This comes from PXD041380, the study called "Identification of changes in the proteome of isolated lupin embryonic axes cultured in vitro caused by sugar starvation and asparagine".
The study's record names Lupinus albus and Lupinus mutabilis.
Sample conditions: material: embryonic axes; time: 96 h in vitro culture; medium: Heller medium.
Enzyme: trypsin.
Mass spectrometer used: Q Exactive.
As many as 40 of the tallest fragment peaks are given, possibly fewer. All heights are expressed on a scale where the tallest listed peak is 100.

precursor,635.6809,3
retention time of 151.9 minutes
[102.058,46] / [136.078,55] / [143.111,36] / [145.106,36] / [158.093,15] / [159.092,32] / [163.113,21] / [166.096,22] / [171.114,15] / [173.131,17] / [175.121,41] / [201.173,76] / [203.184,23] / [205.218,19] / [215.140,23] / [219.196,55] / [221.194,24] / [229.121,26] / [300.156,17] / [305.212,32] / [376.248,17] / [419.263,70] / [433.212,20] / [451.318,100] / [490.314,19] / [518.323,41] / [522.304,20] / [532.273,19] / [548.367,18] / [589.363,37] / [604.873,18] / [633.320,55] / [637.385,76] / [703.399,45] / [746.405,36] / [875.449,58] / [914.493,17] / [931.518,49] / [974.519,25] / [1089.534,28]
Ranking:
1) [iTRAQ8plex]-NVANLDVELTVEER (0.99)
Formula: C74[13C]7H137N22[15N]O29
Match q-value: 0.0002
Peak identities: 158.093 is y_1-NH3+ | 175.121 is y_1+ | 305.212 is cleaved tag | 419.263 is b_1+ | 433.212 is y_3+ | 518.323 is b_2+ | 532.273 is y_4+ | 589.363 is b_3+ | 633.320 is y_5+ | 703.399 is b_4+ | 746.405 is y_6+ | 875.449 is y_7+ | 914.493 is b_6-NH3+ | 931.518 is b_6+ | 974.519 is y_8+ | 1089.534 is y_9+